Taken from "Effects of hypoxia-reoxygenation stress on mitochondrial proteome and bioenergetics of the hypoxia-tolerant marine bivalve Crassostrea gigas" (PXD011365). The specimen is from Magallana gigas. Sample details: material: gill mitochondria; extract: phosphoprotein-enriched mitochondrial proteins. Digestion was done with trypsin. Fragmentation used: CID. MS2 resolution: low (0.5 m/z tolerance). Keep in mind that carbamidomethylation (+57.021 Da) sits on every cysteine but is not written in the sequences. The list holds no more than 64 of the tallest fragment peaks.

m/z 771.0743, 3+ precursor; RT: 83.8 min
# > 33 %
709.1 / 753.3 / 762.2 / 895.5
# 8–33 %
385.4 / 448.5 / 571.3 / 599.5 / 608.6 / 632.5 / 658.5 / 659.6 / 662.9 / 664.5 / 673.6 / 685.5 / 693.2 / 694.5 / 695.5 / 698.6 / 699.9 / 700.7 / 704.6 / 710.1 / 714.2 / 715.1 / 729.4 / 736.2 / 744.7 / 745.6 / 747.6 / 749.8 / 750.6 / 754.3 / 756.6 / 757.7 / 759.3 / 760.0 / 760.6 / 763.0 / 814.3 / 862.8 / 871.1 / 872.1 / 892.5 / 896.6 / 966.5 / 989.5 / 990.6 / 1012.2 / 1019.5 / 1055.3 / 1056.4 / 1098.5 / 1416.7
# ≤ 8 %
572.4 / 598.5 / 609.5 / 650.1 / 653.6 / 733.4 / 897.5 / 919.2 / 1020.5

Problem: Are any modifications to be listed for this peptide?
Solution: No.

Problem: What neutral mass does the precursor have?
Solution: 2310.201 Da, obtained as 3 × (m/z − 1.00728).

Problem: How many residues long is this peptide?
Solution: Peptide length = 21 residues.

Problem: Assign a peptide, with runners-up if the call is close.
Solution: VTPEEHPVLLTEAPLNPNANR
Probability correct: 99%

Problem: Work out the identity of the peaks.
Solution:
* 571.3 = y5
* 685.5 = y6
* 895.5 = y8
* 448.5 = y8(2+)
* 966.5 = y9
* 1056.4 = y19(2+)
* 704.6 = y19(3+)
* 693.2 = b6
* 673.6 = b12(2+)
* 1416.7 = b13
* 709.1 = b13(2+)
* 757.7 = b14(2+)
* 814.3 = b15(2+)
* 871.1 = b16(2+)
* 1012.2 = b19(2+)
* 664.5 = b12-H2O(2+)
* 699.9 = b13-H2O(2+)
* 572.4 = y5 M+1
* 896.6 = y8 M+1